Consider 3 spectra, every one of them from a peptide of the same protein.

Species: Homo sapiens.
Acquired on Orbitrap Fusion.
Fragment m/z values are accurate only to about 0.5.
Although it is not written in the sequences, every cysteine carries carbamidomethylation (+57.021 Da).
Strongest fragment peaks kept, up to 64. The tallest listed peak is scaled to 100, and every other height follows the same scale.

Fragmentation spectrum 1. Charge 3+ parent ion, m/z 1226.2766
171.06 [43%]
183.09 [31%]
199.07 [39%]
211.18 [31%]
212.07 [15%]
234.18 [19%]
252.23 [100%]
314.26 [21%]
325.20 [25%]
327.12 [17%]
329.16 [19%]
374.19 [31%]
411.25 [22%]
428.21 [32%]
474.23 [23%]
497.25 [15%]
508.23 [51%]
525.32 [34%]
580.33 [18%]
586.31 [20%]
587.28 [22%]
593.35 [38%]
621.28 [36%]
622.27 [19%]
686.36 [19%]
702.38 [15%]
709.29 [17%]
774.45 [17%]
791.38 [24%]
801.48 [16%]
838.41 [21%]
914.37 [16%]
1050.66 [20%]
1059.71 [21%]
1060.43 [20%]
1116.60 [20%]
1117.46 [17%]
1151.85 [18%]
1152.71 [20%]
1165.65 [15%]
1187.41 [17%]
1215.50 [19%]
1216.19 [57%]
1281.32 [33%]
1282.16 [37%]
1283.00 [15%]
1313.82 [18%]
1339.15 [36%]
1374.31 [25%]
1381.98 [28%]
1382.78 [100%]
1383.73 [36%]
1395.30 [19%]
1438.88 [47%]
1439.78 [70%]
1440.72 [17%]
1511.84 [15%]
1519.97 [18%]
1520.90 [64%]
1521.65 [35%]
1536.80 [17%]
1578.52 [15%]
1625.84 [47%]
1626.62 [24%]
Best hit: VVDNPIYLSDMGAALTGAESHELQDVLEETNIPK[Label:13C(6)15N(2)]
Match confidence: 0.99
Other possibilities: none
Fragment assignments: a2 at 171.06, y3++ at 183.09, b2 at 199.07, y2-H2O at 234.18, y2 at 252.23, b3 at 314.26, b4-NH3 at 411.25, b4 at 428.21, a5 at 497.25, b5-NH3 at 508.23, b5 at 525.32, y5 at 580.33, b6-NH3 at 621.28, b6-NH3 iso1 at 622.27, y6 at 709.29, b7 at 801.48, y7 at 838.41, b8 at 914.37, y9 at 1050.66, y19++ at 1059.71, b10 at 1116.60, b10 iso1 at 1117.46, y21++ at 1151.85, y10 at 1165.65, y22++ at 1187.41, y23++ at 1215.50, y24++ at 1281.32, y27++ at 1438.88

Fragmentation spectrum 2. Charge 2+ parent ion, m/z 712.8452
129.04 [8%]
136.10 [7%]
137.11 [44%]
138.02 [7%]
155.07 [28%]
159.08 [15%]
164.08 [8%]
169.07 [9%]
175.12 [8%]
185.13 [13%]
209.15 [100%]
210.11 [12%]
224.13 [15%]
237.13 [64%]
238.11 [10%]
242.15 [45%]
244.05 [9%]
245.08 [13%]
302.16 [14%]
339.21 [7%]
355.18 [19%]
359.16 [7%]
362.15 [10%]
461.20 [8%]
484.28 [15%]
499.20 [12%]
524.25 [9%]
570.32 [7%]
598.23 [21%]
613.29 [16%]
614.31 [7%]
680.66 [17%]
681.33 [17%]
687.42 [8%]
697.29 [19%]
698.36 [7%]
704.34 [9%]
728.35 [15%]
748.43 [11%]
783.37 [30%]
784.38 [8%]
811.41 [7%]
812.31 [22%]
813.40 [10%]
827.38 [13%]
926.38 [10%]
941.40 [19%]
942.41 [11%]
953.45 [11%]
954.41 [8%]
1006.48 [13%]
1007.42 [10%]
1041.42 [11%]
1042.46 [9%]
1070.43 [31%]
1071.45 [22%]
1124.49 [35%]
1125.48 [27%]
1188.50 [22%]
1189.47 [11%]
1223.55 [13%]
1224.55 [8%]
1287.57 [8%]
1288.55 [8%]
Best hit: HVM[Oxidation]DVVDEELSK[Label:13C(6)15N(2)]
Match confidence: 0.99
Other possibilities: none
Fragment assignments: y1-H2O at 137.11, y1 at 155.07, a2 at 209.15, y2-H2O at 224.13, b2 at 237.13, y2 at 242.15, y3 at 355.18, y4 at 484.28, b4 at 499.20, a5 at 570.32, b5 at 598.23, y5 at 613.29, y5 iso1 at 614.31, b6 at 697.29, b6 iso1 at 698.36, y6 at 728.35, b7 at 812.31, b7 iso1 at 813.40, y7 at 827.38, y8 at 926.38, b8 at 941.40, b8 iso1 at 942.41, y9 at 1041.42, y9 iso1 at 1042.46, b9 at 1070.43, b9 iso1 at 1071.45, y10 at 1188.50, y10 iso1 at 1189.47, y11 at 1287.57, y11 iso1 at 1288.55

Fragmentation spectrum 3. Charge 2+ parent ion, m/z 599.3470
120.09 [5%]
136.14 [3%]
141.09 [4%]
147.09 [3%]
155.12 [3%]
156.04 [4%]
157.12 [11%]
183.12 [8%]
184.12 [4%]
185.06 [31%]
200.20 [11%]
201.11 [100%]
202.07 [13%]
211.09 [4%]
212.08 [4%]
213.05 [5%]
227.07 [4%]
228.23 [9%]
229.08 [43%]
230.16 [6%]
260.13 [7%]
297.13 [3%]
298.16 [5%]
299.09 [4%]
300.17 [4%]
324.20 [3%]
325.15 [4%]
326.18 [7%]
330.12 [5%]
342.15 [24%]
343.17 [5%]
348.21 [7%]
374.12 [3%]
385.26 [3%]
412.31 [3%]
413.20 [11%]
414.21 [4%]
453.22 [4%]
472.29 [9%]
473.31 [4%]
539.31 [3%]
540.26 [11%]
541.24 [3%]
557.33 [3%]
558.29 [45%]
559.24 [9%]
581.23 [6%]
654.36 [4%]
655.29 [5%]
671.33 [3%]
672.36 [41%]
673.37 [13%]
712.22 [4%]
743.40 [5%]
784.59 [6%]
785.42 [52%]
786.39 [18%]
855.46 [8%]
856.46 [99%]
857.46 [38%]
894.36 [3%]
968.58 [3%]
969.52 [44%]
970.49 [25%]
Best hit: DIIALNPLYR[Label:13C(6)15N(4)]
Match confidence: 0.99
Other possibilities: none
Fragment assignments: imm. Y at 136.14, y1 at 185.06, a2 at 201.11, b2-H2O at 211.09, b2 at 229.08, b3-H2O at 324.20, y2-H2O at 330.12, b3 at 342.15, y2 at 348.21, a4 at 385.26, b4 at 413.20, b4 iso1 at 414.21, y4-H2O at 540.26, y4 at 558.29, y4 iso1 at 559.24, y5-H2O at 654.36, y5-NH3 at 655.29, y5 at 672.36, y5 iso1 at 673.37, y6 at 785.42, y6 iso1 at 786.39, y7 at 856.46, y7 iso1 at 857.46, y8 at 969.52, y8 iso1 at 970.49

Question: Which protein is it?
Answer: Lon protease homolog, mitochondrial (LONP1, P36776).

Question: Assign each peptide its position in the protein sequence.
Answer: DIIALNPLYR (302-311), VVDNPIYLSDMGAALTGAESHELQDVLEETNIPK (324-357), HVMDVVDEELSK (433-444).

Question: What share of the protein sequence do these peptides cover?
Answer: The coverage comes to 56 of 959 residues, or 6%.